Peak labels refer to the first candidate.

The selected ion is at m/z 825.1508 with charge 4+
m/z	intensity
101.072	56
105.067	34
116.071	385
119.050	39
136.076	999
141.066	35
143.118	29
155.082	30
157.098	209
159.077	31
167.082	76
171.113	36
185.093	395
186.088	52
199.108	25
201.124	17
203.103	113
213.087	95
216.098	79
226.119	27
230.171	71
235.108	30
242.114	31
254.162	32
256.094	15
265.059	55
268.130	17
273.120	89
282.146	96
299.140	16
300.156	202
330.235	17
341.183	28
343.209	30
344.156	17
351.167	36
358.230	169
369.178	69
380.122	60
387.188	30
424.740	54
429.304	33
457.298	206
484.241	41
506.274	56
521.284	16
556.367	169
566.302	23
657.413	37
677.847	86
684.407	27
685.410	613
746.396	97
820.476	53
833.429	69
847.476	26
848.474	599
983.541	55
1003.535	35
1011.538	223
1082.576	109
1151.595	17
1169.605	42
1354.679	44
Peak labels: immonium Q (101.072), y1+ (116.071), immonium Y (136.076), AS-H2O internal (141.066), GI-CO internal (143.118), PG internal (155.082), AS internal (159.077), GI internal (171.113), y2-H2O+ (185.093), QG internal (186.088), TP internal (199.108), y2+ (203.103), SQ internal (216.098), PGA internal (226.119), tag ion (230.171), YA internal (235.108), PR internal (254.162), S[Phospho]P internal (265.059), SQG internal (273.120), y3-H2O+ (282.146), y3+ (300.156), a1+ (330.235), ASQG internal (344.156), b1+ (358.230), y4-H2O+ (369.178), y4+ (387.188), a2+ (429.304), b2+ (457.298), y5+ (484.241), b3+ (556.367), a4+ (657.413), b4+ (685.410), a5+ (820.476), b5+ (848.474), a6+ (983.541), b6+ (1011.538), b7+ (1082.576), b8-H2O+ (1151.595), b8+ (1169.605), b10+ (1354.679)
Possible sequences:
#1 [TMT6plex]-QVVEYYASQGIS[Phospho]PGAPRPSTPAM[Oxidation]TPSPSP - 0.50
#2 [TMT6plex]-QVVEYYASQGISPGAPRPST[Phospho]PAM[Oxidation]TPSPSP - 0.25
#3 [TMT6plex]-QVVEYYASQGISPGAPRPSTPAM[Oxidation]T[Phospho]PSPSP - 0.15
#4 [TMT6plex]-QVVEYYASQGISPGAPRPS[Phospho]TPAM[Oxidation]TPSPSP - 0.10
Same sequence; the site is what is uncertain.
Source protein: Copine-6 (Cpne6, Q9Z140) | Measured neutral mass: 3296.574 Da

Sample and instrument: Organism: Mus musculus. Phosphoproteomics of mouse models of neurodegeneration (CK-p25, 5XFAD, Tau P301S) in hippocampus and cortex, compared with wild-type or control mice. TMT-multiplexed peptides were enriched for phosphotyrosine, MAPK/CDK substrate motifs or global phosphopeptides. Sample conditions: method: TMT labelled, phosphopeptide enrichment, LC-MS/MS. The enzyme used for digestion was trypsin. Precursor fragmentation: HCD.